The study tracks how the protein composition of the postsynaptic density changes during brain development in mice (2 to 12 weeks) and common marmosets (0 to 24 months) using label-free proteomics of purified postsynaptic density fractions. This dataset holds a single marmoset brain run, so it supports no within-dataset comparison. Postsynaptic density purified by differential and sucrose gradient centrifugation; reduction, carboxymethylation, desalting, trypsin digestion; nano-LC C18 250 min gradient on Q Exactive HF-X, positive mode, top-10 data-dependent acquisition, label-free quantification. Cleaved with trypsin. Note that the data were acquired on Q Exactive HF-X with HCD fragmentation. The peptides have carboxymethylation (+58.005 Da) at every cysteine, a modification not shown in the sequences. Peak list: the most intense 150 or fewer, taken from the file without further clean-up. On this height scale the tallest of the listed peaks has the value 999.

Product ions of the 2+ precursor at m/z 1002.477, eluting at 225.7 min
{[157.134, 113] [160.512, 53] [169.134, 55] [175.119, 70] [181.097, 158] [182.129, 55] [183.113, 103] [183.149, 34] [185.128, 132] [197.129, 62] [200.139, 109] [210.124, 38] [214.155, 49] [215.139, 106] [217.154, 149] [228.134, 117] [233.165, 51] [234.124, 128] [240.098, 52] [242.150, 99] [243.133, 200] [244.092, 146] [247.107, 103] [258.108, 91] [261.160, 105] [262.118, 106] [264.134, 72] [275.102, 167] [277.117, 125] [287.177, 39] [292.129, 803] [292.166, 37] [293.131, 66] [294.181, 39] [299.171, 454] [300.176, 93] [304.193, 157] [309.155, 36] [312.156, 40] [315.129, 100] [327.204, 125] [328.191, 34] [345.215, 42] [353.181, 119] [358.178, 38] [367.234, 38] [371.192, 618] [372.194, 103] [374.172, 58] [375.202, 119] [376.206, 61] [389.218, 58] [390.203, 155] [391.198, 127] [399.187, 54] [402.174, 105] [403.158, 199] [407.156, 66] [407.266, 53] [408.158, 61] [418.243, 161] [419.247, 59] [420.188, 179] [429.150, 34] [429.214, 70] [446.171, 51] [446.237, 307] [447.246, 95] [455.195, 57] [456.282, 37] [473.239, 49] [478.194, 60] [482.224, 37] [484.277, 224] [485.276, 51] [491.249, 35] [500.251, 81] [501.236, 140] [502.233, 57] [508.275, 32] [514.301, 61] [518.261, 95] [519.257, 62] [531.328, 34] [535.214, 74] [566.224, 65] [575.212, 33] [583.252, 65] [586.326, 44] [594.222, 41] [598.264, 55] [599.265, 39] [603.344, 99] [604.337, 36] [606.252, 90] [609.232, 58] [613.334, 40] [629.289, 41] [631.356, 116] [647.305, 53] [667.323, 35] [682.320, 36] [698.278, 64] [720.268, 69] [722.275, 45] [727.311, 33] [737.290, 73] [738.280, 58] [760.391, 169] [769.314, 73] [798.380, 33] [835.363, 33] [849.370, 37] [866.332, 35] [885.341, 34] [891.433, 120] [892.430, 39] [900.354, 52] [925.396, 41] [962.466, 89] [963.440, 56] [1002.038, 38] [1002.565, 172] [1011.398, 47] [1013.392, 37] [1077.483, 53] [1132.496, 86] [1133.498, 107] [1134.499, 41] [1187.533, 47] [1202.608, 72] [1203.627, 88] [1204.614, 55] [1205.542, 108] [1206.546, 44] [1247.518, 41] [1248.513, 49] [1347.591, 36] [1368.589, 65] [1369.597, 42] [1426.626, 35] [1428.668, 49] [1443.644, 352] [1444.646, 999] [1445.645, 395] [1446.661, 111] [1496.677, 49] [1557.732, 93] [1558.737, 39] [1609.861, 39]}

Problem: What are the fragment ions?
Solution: 217.154 = y2 +VV, 345.215 = y3 +Q, 508.275 = y4 +Y, 243.133 = b2 +LE, 371.192 = b3 +Q, 484.277 = b4 +L, 631.356 = b5 +F, 760.391 = b6 +E, 891.433 = b7 +M, 962.466 = b8 +A, 1077.483 = b9 +D, 1205.542 = b10 +Q, 1368.589 = b11 +Y, 1496.677 = b12 +Q, 327.204 = y3-H2O, 328.191 = y3-NH3, 491.249 = y4-NH3, 353.181 = b3-H2O, 613.334 = b5-H2O, 1187.533 = b10-H2O, 215.139 = a2, 456.282 = a4, 372.194 = b3+i, 485.276 = b4+i, 892.430 = b7+i, 1206.546 = b10+i, 1369.597 = b11+i

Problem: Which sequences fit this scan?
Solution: LEQLFEMADQYQYQVV
Reliability: 99%

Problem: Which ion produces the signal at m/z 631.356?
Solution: Ion b5 is the peak at m/z 631.356: the first 5 residues (LEQLF), charge 1+.

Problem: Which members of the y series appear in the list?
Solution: y2, y3 and y4.

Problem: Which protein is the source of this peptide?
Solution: 2',3'-cyclic-nucleotide 3'-phosphodiesterase (CNP, A0A8I3X301, Callithrix jacchus), residues 213 to 228.